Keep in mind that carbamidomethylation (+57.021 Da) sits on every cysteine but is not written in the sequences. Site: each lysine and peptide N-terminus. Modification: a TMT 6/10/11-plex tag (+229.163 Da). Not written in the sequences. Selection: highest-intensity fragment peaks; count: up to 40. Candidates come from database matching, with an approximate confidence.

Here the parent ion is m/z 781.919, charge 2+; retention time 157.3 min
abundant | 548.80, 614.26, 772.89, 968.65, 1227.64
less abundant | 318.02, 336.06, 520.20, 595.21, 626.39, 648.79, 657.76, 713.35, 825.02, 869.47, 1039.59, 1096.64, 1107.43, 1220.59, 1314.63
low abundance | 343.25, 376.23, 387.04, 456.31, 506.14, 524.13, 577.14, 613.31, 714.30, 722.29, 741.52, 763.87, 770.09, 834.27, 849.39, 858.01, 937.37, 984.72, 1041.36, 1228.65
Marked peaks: 336.06 y3 +SET | 524.13 y5 +GM | 595.21 y6 +A | 937.37 y9 +DQV | 1107.43 y11 +GL | 1220.59 y12 +I | 343.25 b1 +I | 456.31 b2 +I | 626.39 b4 +GL | 741.52 b5 +D | 869.47 b6 +Q | 968.65 b7 +V | 1039.59 b8 +A | 1096.64 b9 +G | 1227.64 b10 +M | 1314.63 b11 +S | 318.02 y3-H2O | 506.14 y5-H2O | 577.14 y6-H2O | 713.35 a5 | 772.89 parent-H2O++ | 1228.65 b10 iso1
Call: IIGLDQVAGMSET
Posterior probability: 99%
Lower-ranked matches: n/a
Calculated monoisotopic mass: 1561.8224 Da | Bond coverage: 10 of 12 | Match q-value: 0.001 | Source protein: Myosin-9 (MYH9, P35579) | Species: Homo sapiens | Precursor neutral mass: 1561.823 Da | Cleavage: one end was not made by the enzyme

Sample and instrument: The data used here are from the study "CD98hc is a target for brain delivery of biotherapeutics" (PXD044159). Origin (species): Homo sapiens. The proteins underwent trypsin digestion. Peptides were fragmented with CID and the spectra were recorded on Orbitrap Fusion. Fragments were measured at unit resolution, so match them within 0.5 m/z.